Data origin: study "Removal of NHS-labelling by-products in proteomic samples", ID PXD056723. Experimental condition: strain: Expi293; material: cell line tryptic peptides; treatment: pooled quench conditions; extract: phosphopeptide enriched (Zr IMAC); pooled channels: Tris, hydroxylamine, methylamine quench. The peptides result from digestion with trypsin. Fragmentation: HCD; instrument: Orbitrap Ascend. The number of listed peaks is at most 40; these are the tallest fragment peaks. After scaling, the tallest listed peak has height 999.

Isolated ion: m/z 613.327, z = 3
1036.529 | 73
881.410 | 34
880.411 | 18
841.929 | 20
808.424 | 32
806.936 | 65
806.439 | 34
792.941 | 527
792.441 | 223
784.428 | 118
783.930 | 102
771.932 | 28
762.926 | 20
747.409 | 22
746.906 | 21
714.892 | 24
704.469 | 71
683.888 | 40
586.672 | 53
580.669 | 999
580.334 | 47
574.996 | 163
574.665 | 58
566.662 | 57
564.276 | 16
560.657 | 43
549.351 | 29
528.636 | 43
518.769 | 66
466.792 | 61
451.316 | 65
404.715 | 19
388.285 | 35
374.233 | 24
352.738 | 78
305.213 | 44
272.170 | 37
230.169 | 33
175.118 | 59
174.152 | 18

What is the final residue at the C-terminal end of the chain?
It is arginine (R).

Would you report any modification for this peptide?
Yes. To report: a TMTpro tag on the N-terminus, phosphorylation on S1 and a TMTpro tag on K7.

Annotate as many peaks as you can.
- 175.118: y1
- 272.170: y2
- 704.469: y3
- 352.738: y3^2
- 466.792: y5^2
- 683.888: y8^2
- 808.424: b4-98
- 404.715: b4-98^2
- 1036.529: b6-98
- 518.769: b6-98^2
- 580.669: prec-98^3
- 305.213: whole tag

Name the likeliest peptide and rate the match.
[+304.2071]-S[+79.9663]YRDLDK[+304.2071]PR
Confidence in the match: 0.99
Also possible: none found

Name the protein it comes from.
Pre-mRNA-splicing factor 38A (PRPF38A, Q8NAV1, Homo sapiens), residues 216 to 224; number of other genes with the same peptide: 1.